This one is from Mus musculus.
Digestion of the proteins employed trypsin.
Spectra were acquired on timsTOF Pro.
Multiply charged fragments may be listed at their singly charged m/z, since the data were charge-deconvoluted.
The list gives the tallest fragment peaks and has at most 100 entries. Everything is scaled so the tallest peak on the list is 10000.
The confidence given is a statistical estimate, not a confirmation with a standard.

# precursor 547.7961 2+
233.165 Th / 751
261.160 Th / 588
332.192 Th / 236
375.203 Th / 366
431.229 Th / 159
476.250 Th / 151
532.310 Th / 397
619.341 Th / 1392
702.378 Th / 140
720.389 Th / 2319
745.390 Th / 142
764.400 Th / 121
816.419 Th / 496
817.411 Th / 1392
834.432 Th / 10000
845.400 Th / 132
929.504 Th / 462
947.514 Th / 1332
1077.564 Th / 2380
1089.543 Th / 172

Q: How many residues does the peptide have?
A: Its length is 9 residues.

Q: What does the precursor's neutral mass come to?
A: A neutral mass of 1093.578 Da follows from (m/z − 1.00728) × 2.

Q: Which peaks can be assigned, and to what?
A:
332.192	y3
532.310	y4
619.341	y5
720.389	y6
834.432	y7
947.514	y8
261.160	b2
375.203	b3
476.250	b4
702.378	y6-H2O
816.419	y7-H2O
817.411	y7-NH3
929.504	y8-H2O
745.390	b6-H2O
233.165	a2

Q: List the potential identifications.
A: FINTSK(lac)GQK (good, 90%)

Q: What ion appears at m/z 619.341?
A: The peak at m/z 619.341 is assigned to y5, which represents the last 5 residues (SKGQK), charge 1+.

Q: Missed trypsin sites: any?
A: Missed sites: 0.

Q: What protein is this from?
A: 60 kDa heat shock protein, mitochondrial (Hspd1, P63038), residues 228 to 236.

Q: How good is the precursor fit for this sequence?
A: The m/z calculates to 547.7957, so the error is +0.8 ppm.